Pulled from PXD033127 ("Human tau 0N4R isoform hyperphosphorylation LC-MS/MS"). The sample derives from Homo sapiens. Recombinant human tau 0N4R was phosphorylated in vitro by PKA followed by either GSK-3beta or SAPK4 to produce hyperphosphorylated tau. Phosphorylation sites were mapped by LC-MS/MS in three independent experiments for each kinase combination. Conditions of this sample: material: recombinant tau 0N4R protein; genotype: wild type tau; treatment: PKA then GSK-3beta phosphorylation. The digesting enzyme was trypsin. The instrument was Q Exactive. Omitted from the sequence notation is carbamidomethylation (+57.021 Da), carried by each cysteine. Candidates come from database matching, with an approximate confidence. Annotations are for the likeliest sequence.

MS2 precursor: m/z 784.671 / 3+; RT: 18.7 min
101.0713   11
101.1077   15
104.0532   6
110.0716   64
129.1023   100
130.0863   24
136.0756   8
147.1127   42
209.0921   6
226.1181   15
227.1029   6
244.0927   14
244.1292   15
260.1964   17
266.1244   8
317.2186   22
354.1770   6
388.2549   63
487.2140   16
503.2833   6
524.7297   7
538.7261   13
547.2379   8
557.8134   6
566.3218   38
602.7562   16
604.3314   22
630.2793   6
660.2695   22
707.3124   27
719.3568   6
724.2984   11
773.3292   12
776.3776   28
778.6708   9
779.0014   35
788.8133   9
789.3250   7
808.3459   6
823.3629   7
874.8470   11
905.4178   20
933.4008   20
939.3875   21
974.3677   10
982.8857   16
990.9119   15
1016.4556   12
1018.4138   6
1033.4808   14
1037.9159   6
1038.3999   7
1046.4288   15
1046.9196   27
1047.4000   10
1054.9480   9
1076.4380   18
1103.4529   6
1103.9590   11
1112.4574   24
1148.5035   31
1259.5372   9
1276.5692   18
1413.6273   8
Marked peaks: none made
Likeliest peptide: no confident match